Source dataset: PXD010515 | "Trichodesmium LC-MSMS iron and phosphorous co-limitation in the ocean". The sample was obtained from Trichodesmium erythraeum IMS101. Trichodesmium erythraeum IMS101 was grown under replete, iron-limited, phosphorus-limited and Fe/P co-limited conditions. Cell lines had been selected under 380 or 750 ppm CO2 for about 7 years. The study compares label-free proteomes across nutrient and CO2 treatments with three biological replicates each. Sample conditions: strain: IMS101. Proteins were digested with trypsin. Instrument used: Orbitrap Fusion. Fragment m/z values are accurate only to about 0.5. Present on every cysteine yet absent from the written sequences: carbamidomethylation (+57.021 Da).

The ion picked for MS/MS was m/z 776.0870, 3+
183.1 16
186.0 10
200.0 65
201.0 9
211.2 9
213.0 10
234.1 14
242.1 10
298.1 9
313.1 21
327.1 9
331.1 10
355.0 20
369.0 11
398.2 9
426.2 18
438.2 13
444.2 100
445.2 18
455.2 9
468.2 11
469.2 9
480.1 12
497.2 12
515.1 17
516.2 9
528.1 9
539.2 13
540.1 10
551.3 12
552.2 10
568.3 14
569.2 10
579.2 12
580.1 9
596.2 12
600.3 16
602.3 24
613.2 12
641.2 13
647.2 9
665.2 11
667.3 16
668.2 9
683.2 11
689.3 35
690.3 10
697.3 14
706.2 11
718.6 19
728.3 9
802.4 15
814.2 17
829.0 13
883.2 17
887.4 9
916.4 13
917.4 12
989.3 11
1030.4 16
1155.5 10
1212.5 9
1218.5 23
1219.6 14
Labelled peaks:
m/z 234.1: y2+
m/z 444.2: y4+
m/z 515.1: y5+
m/z 602.3: y6+
m/z 689.3: y7+
m/z 802.4: y8+
m/z 916.4: y9+
m/z 1030.4: y10+
m/z 1218.5: y12+
m/z 200.0: b2+
m/z 313.1: b3+
m/z 426.2: b4+
m/z 497.2: b5+
m/z 568.3: b6+
m/z 667.3: b7+
m/z 480.1: b5-NH3+
m/z 398.2: a4+
m/z 445.2: y4+ isotope
m/z 668.2: b7+ isotope
m/z 690.3: y7+ isotope
m/z 1219.6: y12+ isotope
Match: AQLLAAVIEAQGMNNLSSAPLSK (near certain)
Elemental formula: C100H172N28O33S
Calculated monoisotopic mass: 2325.2362 Da
Precursor mass error: +1.3 ppm
Bonds covered: 15 of 22
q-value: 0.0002
Protein: Rho termination factor-like (Tery_0018, Q11AD2)
Position in protein: 34-56
Protein's organism: Trichodesmium erythraeum
Observed mass: 2325.239 Da